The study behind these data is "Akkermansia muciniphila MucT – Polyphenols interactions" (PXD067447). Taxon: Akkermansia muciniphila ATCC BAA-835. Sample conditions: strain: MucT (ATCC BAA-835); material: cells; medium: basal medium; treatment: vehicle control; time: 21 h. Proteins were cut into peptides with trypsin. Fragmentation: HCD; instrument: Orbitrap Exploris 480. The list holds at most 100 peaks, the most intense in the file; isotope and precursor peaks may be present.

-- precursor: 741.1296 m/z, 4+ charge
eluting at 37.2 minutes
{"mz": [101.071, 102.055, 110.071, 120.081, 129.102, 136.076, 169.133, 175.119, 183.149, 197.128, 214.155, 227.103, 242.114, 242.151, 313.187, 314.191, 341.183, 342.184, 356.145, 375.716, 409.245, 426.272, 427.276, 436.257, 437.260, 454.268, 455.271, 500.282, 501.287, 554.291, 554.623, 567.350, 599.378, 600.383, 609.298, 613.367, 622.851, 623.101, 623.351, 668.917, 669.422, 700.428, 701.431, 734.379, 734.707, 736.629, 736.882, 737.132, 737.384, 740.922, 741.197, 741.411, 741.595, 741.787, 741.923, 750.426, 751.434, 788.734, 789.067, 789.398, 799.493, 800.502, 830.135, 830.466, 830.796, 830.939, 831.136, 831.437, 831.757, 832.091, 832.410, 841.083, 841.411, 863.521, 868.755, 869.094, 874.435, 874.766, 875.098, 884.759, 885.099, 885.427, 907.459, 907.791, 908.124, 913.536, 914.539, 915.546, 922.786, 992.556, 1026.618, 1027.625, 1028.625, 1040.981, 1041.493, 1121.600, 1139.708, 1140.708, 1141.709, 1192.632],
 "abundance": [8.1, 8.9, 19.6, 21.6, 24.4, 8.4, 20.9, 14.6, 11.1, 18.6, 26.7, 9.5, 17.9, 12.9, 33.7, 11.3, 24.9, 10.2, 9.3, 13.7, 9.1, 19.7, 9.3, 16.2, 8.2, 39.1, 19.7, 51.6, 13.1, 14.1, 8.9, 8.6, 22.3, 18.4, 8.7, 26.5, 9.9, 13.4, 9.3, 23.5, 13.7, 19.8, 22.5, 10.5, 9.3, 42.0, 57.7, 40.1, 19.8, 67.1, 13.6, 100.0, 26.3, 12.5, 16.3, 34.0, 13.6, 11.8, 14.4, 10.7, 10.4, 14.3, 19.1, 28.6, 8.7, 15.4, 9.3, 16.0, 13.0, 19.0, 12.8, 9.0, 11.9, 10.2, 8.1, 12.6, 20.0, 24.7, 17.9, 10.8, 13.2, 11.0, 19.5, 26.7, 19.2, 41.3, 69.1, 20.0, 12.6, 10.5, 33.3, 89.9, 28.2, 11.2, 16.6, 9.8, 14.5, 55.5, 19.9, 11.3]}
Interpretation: QLVQEYGREPTPEEIAEEIHLPVER, very high
Modified residues: none
Molecular formula: C130H205N35O44
Calculated mass: 2960.4880 Da
Precursor mass error: +0.4 ppm
Matched intensity: 37%
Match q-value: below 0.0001
Precursor neutral mass: 2960.489 Da
Order not fixed by the main ion series: Q1-L2, G7-T11, P12-I15, P22-E24
Peak assignments: y(1) 175.12; y(4) 500.28; y(5) 613.37; y(6) 750.43; y(6)²⁺ 375.72; y(7) 863.52; y(8) 992.56; y(9) 1121.60; y(10) 1192.63; y(14)²⁺ 830.94; y(14)³⁺ 554.29; y(19)³⁺ 734.38; y(20)³⁺ 788.73; y(21)³⁺ 831.76; y(22)³⁺ 874.44; y(23)³⁺ 907.46; b(2) 242.15; b(18)-H2O²⁺ 1040.98; b(18)-NH3²⁺ 1041.49; a(1) 101.07; a(2) 214.16; prec-H2O⁴⁺ 736.63; prec-NH3⁴⁺ 736.88; int PEE 356.15; E immonium 102.06; H immonium 110.07; Y immonium 136.08; y(4) M+1 501.29; y(14)³⁺ M+1 554.62; y(19)³⁺ M+1 734.71; prec-NH3⁴⁺ M+1 737.13; prec-NH3⁴⁺ M+2 737.38; y(6) M+1 751.43; y(20)³⁺ M+1 789.07; y(20)³⁺ M+2 789.40; y(14)²⁺ M+1 831.44; y(21)³⁺ M+1 832.09; y(22)³⁺ M+1 874.77; y(22)³⁺ M+2 875.10; y(23)³⁺ M+1 907.79; y(23)³⁺ M+2 908.12
Likely also present: SGPVLINVTPELLK, charge 2, m/z 740.44; its peaks: b(3) 242.11; b(4) 341.18; b(5) 454.27; b(6) 567.35; y(5) 599.38; y(6) 700.43; y(7) 799.49; y(8) 913.54; y(9) 1026.62; y(10) 1139.71